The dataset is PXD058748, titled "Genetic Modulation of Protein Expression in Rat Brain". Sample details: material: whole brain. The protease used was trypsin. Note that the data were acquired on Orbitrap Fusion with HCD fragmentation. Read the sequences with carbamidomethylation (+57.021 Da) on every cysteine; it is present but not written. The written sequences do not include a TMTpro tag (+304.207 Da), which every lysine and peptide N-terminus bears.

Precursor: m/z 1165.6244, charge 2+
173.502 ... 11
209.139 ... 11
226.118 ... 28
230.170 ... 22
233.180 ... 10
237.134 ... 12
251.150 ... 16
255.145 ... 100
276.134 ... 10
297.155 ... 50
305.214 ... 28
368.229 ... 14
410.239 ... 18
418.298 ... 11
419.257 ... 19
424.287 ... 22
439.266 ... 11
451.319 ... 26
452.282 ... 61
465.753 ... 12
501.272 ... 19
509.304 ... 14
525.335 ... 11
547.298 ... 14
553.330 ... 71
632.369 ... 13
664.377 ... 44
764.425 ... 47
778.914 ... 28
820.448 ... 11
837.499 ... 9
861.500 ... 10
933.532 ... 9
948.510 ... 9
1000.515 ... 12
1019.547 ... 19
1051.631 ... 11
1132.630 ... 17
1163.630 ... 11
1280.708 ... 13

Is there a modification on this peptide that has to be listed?
No, there is none to report.

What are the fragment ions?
[(255.145, "y2+ +HV"), (368.229, "y3+ +L"), (439.266, "y4+ +A"), (664.377, "y6+ +PQ"), (452.282, "b1+ +F"), (553.330, "b2+ +T"), (764.425, "b4+ +PN"), (948.510, "b6+ +PS"), (1019.547, "b7+ +A"), (1132.630, "b8+ +I"), (237.134, "y2-H2O+"), (632.369, "b3-H2O+"), (424.287, "a1+"), (525.335, "a2+"), (226.118, "int(PQ)"), (251.150, "int(LH)"), (276.134, "int(FQ)"), (297.155, "int(APQ)"), (410.239, "int(PQAL)"), (547.298, "int(PQALH)"), (305.214, "intact tag")]

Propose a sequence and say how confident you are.
FTPNPSAIFQTSAPQALHV (prob. 0.99)

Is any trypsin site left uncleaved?
None present.